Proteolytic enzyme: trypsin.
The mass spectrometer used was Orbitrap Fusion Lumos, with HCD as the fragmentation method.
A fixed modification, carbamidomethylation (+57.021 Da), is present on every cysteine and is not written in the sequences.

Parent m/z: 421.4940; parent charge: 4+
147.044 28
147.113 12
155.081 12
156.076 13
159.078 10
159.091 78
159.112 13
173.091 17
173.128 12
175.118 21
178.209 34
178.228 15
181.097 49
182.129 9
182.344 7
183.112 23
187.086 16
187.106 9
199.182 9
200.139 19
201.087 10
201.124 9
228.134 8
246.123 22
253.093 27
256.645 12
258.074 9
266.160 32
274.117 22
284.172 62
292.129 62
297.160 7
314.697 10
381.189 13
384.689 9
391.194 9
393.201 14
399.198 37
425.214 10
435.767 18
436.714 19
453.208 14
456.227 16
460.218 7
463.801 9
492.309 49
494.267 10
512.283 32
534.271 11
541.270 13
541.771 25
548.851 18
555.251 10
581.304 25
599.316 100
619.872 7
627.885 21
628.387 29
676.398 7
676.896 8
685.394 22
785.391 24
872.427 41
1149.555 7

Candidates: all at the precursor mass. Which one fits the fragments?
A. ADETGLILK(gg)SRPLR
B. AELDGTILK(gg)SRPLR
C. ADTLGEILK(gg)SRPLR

Option B.

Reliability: firm, 99%
Fragment ions: 173.091 [a2] | 175.118 [y1] | 201.087 [b2] | 314.697 [y5^2] | 435.767 [y6^2] | 492.309 [y7^2] | 548.851 [y8^2] | 627.885 [y10^2] | 628.387 [y5] | 676.398 [y11-H2O^2] | 676.896 [y11-H2O^2+i] | 685.394 [y11^2]
Apparently also in the isolation window: YQVSWSLDHK, charge 3, m/z 421.54; its peaks: 147.113 [y1] | 284.172 [y2] | 292.129 [b2] | 399.198 [y3] | 512.283 [y4] | 599.316 [y5] | 785.391 [y6] | 872.427 [y7]